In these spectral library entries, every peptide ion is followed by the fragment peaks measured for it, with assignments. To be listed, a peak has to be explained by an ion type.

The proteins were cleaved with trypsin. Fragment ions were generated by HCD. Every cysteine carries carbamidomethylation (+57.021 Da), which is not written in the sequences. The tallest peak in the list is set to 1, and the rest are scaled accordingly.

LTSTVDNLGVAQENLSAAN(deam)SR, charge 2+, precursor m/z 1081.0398
175.119   0.049 y(1)
187.144   0.023 a(2)
215.139   0.073 b(2)
262.151   1.000 y(2)
377.179   0.167 y(3)
385.210   0.099 b(4)-H2O
448.214   0.119 y(4)
484.278   0.056 b(5)-H2O
519.255   0.085 y(5)
606.284   0.176 y(6)
713.351   0.021 b(7)-H2O
714.339   0.060 b(7)-NH3
731.362   0.048 b(7)
826.430   0.028 b(8)-H2O
827.423   0.026 b(8)-NH3
833.409   0.112 y(8)
844.444   0.071 b(8)
962.464   0.101 y(9)
1072.515   0.023 parent-NH3(2+)
1073.492   0.071 y(10)-NH3
1090.511   0.161 y(10)
1161.551   0.539 y(11)
1260.626   0.091 y(12)
1261.620   0.099 y(12) M+1
1300.627   0.026 y(13)-NH3
1317.640   0.670 y(13)
1430.720   0.122 y(14)
1544.784   0.123 y(15)
1659.801   0.253 y(16)
1758.851   0.063 y(17)
Estimated probability: 99%

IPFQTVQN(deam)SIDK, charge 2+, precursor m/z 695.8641
147.112   0.582 y(1)
183.149   0.442 a(2)
201.123   0.166 TV internal
211.143   0.108 b(2)
217.133   0.565 PF-CO internal
245.129   0.496 PF internal
262.138   1.000 y(2)
373.189   0.587 PFQ internal
375.227   0.127 y(3)
462.256   0.645 y(4)
577.280   0.612 y(5)
639.325   0.209 y(11)(2+)
687.327   0.172 y(6)-H2O
688.319   0.238 y(6)-NH3
705.336   0.141 y(6)
804.419   0.194 y(7)
905.458   0.599 y(8)
1016.487   0.173 b(9)
1033.519   0.166 y(9)
1180.596   0.673 y(10)
1277.657   0.193 y(11)
Estimated probability: 98%

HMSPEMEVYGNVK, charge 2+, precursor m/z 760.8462
147.113   0.124 y(1)
241.112   0.135 a(2)
246.181   0.077 y(2)
269.106   1.000 b(2)
356.138   0.147 b(3)
417.243   0.102 y(4)
580.310   0.287 y(5)
679.383   0.097 y(6)
752.349   0.127 parent-NH3(2+)
939.467   0.119 y(8)
941.380   0.131 b(8)
1165.548   0.392 y(10)
1252.589   0.528 y(11)
1275.488   0.080 b(11)
1383.635   0.118 y(12)
Estimated probability: 99%

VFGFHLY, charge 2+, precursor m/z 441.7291
182.081   0.039 y(1)
219.149   0.657 a(2)
247.144   0.070 b(2)
295.165   0.049 y(2)
342.156   1.000 GFH internal
398.219   0.053 FHL internal
414.214   0.016 y(3)-H2O
432.224   0.303 y(3)
455.240   0.275 GFHL internal
489.224   0.232 FGFH internal
579.295   0.045 y(4)
636.313   0.224 y(5)
783.379   0.217 y(6)
Estimated probability: 99%